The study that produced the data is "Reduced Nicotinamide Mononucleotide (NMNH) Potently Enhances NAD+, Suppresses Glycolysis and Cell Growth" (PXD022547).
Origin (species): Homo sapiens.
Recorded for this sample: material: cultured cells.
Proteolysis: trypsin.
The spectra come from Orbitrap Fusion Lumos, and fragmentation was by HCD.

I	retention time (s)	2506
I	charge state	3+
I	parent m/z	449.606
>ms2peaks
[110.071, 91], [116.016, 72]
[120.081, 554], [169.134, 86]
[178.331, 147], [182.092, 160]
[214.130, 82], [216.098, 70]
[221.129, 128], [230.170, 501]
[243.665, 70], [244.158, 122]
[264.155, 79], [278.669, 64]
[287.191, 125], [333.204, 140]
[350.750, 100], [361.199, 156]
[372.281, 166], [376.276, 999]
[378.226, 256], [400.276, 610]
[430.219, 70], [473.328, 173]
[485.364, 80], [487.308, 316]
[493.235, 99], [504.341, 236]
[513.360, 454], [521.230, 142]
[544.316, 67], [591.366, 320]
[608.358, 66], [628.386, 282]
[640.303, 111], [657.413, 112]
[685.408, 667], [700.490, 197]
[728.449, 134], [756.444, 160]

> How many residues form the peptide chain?
Its length is 9 residues.

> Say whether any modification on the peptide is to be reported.
Yes. To report: a TMT 6/10/11-plex tag on the N-terminus, deamidation on N4 and a TMT 6/10/11-plex tag on K9.

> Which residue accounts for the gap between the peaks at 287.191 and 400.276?
The gap is 113.085, which matches leucine or isoleucine (L/I), residue mass 113.084.

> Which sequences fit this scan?
[TMT6plex]-GLLN[Deamidated]GASQK[TMT6plex]
How sure: near certain, 99%

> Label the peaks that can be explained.
y1 at 376.276, y3 at 591.366, b1 at 287.191, b2 at 400.276, b3 at 513.360, b4 at 628.386, b5 at 685.408, b6 at 756.444, y2-NH3 at 487.308, y2-NH3++ at 244.158, a2 at 372.281, a3 at 485.364, a5 at 657.413, a6 at 728.449, internal SQ at 216.098, tag ion at 230.170

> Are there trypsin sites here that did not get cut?
No missed cleavages.

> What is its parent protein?
Splicing factor 3B subunit 3 (SF3B3, Q15393), residues 1080 to 1088.

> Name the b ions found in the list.
b1, b2, b3, b4, b5 and b6.

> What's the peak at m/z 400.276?
m/z 400.276 corresponds to b2, i.e. the first 2 residues (GL), charge 1+.